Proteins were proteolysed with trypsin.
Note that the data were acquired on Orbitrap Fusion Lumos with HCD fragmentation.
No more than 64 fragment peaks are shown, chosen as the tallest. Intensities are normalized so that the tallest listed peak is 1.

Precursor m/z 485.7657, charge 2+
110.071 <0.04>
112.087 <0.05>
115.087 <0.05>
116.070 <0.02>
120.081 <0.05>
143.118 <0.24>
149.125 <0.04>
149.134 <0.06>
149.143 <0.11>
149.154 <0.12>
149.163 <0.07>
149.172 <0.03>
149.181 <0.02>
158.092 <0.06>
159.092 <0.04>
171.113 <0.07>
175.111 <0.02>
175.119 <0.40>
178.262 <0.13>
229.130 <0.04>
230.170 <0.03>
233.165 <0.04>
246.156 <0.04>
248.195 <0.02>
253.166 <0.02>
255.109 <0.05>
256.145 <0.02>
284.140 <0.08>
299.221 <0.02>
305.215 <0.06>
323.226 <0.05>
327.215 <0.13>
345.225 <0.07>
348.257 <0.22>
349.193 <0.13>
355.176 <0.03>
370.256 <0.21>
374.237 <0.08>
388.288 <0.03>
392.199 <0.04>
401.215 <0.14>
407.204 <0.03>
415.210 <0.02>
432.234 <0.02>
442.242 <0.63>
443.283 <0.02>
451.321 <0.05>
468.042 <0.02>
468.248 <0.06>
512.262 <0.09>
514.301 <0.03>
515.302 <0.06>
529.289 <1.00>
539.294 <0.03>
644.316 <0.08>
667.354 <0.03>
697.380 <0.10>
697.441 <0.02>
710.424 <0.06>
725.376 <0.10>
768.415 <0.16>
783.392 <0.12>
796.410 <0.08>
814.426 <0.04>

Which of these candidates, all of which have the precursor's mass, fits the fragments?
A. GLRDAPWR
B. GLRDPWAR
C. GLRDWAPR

B

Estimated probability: 0.99
Peak annotations: 112.087 = imm(R-NH3), 143.118 = a2, 158.092 = y1-NH3, 159.092 = imm(W), 171.113 = b2, 175.119 = y1, 229.130 = y2-NH3, 246.156 = y2, 256.145 = PW-CO internal, 284.140 = PW internal, 299.221 = a3, 327.215 = b3, 355.176 = PWA internal, 392.199 = y6-NH3++, 415.210 = y3-NH3, 432.234 = y3, 442.242 = b4, 512.262 = y4-NH3, 529.289 = y4, 539.294 = b5, 644.316 = y5, 697.380 = a6, 725.376 = b6, 768.415 = a7, 783.392 = y6-NH3, 796.410 = b7